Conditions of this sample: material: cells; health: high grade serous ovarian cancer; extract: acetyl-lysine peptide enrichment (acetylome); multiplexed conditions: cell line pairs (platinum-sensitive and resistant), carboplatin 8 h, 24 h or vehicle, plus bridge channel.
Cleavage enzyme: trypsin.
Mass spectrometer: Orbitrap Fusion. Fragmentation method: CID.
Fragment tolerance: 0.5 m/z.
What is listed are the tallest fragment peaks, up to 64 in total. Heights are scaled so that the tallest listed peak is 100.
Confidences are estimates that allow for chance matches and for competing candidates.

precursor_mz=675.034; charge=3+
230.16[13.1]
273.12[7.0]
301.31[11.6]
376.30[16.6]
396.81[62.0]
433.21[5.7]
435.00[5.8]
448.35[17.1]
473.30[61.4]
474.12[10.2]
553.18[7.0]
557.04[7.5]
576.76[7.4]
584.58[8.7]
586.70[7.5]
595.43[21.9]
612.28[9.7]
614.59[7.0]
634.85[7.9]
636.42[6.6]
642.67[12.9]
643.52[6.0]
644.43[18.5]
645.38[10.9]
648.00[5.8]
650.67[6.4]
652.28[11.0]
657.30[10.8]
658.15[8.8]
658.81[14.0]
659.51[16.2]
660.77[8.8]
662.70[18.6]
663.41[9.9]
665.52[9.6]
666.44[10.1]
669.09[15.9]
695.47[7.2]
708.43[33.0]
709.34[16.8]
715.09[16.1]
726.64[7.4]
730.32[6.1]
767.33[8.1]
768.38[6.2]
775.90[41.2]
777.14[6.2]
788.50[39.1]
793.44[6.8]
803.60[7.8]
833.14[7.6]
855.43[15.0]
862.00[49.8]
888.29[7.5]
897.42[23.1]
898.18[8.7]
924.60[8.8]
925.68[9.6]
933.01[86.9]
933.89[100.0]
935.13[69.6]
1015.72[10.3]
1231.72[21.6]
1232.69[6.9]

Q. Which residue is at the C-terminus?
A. Lysine, written K.

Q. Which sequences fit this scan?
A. (+229.16)-AFFLFC(+57.02)SEYRPK(+229.16)
Certainty: 99%

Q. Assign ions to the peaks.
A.
m/z 273.12: a1
m/z 301.31: b1
m/z 376.30: y1
m/z 396.81: y4(2+)
m/z 448.35: b2
m/z 473.30: y2
m/z 474.12: y2 iso1
m/z 595.43: b3
m/z 658.81: y8(2+)
m/z 669.09: p-H2O(3+)
m/z 708.43: b4
m/z 709.34: b4 iso1
m/z 715.09: y9(2+)
m/z 775.90: b10(2+)
m/z 788.50: y10(2+)
m/z 855.43: b5
m/z 862.00: y11(2+)
m/z 1015.72: b6
m/z 1231.72: b8
m/z 1232.69: b8 iso1